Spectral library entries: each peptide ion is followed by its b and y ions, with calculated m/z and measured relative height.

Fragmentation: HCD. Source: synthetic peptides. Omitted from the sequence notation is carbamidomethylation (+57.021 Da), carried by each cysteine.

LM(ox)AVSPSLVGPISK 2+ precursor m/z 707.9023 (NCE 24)
147.113 141 y1
234.145 68 y2
261.127 477 b2
332.164 579 b3
431.232 439 b4
444.282 57 y4
501.303 175 y5
518.264 193 b5
600.372 98 y6
651.360 73 y13++
702.349 184 b7
897.540 699 y9
984.572 999 y10
1083.641 306 y11
1154.678 689 y12

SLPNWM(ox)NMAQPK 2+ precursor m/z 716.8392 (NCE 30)
147.113 22 y1
201.123 45 b2
244.166 322 y2
372.224 30 y3
443.261 39 y4
511.233 25 y8++
568.255 32 y9++
574.302 24 y5
616.781 999 y10++
673.323 12 y11++
688.345 52 y6
835.380 85 y7
1021.459 139 y8
1135.502 72 y9
1232.555 103 y10

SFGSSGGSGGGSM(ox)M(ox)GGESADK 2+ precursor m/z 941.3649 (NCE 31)
147.113 153 y1
235.108 905 b2
262.140 694 y2
292.129 778 b3
333.177 353 y3
379.161 184 b4
420.209 999 y4
606.273 365 y6
608.234 229 y13++
663.294 832 y7
680.261 200 y15++
708.772 221 y16++
752.288 204 y17++
795.804 219 y18++
810.330 642 y8
824.315 387 y19++
957.365 224 y9
1044.397 346 y10
1101.419 477 y11
1158.440 500 y12
1215.462 866 y13
1302.494 537 y14
1359.515 280 y15
1416.537 564 y16
1503.569 404 y17
1647.622 198 y19

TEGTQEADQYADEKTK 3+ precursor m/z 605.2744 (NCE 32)
147.113 132 y1
231.098 999 b2
248.160 284 y2
288.119 131 b3
346.185 101 y6++
376.255 209 y3
389.167 46 b4
427.716 116 y7++
505.298 443 y4
517.225 100 b5
584.778 105 y10++
620.325 558 y5
646.268 140 b6
649.299 126 y11++
691.362 874 y6
713.328 118 y12++
763.852 150 y13++
792.363 732 y14++
854.425 814 y7
856.884 53 y15++
960.391 49 b9
982.484 220 y8
1097.511 390 y9
1168.548 457 y10
1297.591 220 y11

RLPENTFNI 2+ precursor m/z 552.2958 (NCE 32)
132.102 180 y1
246.145 358 y2
248.648 9 b4++
270.192 273 b2
305.669 24 b5++
356.193 162 b6++
367.245 14 b3
393.213 20 y3
486.749 16 b8++
496.288 312 b4
610.331 506 b5
711.378 999 b6
834.399 17 y7
858.447 635 b7
972.490 410 b8

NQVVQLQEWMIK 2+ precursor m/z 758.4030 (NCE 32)
147.113 90 y1
243.109 999 b2
260.197 124 y2
342.177 528 b3
391.237 134 y3
441.246 85 b4
577.317 294 y4
706.359 95 y5
834.418 191 y6
947.502 217 y7
1075.560 246 y8
1174.629 391 y9
1273.697 225 y10

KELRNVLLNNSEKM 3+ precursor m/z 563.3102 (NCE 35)
150.058 566 y1
258.145 181 b2
264.169 22 b4++
278.153 999 y2
321.190 154 b5++
361.661 18 y6++
370.724 569 b6++
371.229 200 b3
407.196 128 y3
418.203 23 y7++
427.266 818 b7++
483.808 292 b8++
494.228 228 y4
527.330 81 b4
540.830 329 b9++
597.851 248 b10++
608.271 238 y5
641.367 290 b11++
641.373 290 b5
659.351 25 y11++
705.889 134 b12++
715.893 233 y12++
722.314 525 y6
740.441 368 b6
769.936 28 b13++
780.414 387 y13++
835.398 391 y7
853.525 443 b7
948.482 85 y8
966.609 202 b8
1080.652 80 b9

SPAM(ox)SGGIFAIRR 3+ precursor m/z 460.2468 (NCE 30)
175.119 138 y1
185.092 281 b2
256.129 136 b3
258.174 8 y4++
331.220 13 y2
331.708 35 y5++
388.250 11 y6++
403.165 36 b4
416.761 30 y7++
444.304 18 y3
445.272 205 y8++
488.788 792 y9++
515.341 29 y4
562.306 631 y10++
597.824 999 y11++
602.811 25 b12++
604.240 5 b7
646.351 95 y12++
662.410 24 y5
717.324 7 b8
976.569 11 y9

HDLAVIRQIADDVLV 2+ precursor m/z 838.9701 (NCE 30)
231.170 153 y2
253.093 281 b2
366.177 74 b3
437.214 62 b4
467.267 49 b8++
536.283 76 b5
559.327 70 b10++
616.841 84 b11++
674.354 999 b12++
723.889 560 b13++
780.431 148 b14++
1141.658 38 y10
1232.675 49 b11
1347.702 89 b12
1424.847 68 y13
1446.770 54 b13

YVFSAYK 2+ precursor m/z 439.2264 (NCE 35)
147.113 486 y1
263.139 212 b2
310.176 922 y2
381.213 376 y3
410.207 4 b3
468.245 533 y4
568.277 6 b5
615.314 999 y5
714.382 234 y6

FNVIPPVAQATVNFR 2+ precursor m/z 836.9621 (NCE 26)
175.119 3 y1
262.119 195 b2
322.187 2 y2
361.187 573 b3
436.230 8 y3
474.271 127 b4
535.299 4 y4
551.804 12 y10++
571.324 7 b5
600.330 999 y11++
636.346 5 y5
656.872 40 y12++
707.383 9 y6
767.445 10 b7
835.442 12 y7
838.482 5 b8
906.479 24 y8
966.541 1 b9
1005.548 3 y9
1037.578 2 b10
1102.600 43 y10
1199.653 719 y11
1237.694 1 b12
1312.737 25 y12
1411.806 4 y13

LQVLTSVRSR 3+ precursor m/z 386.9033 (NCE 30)
175.119 49 y1
242.150 134 b2
259.164 7 y4++
262.151 15 y2
302.680 25 y5++
341.218 9 b3
353.204 133 y6++
409.746 307 y7++
418.252 7 y3
459.280 999 y8++
517.320 5 y4
523.309 336 y9++
604.353 21 y5
705.400 74 y6
818.484 42 y7

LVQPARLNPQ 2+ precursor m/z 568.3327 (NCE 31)
147.076 37 y1
213.160 189 b2
244.129 368 y2
341.218 112 b3
358.172 13 y3
398.227 48 y7++
462.257 8 y8++
627.357 9 y5
665.409 14 b6
698.394 24 y6
795.447 999 y7
892.536 179 b8
923.506 236 y8
1022.574 5 y9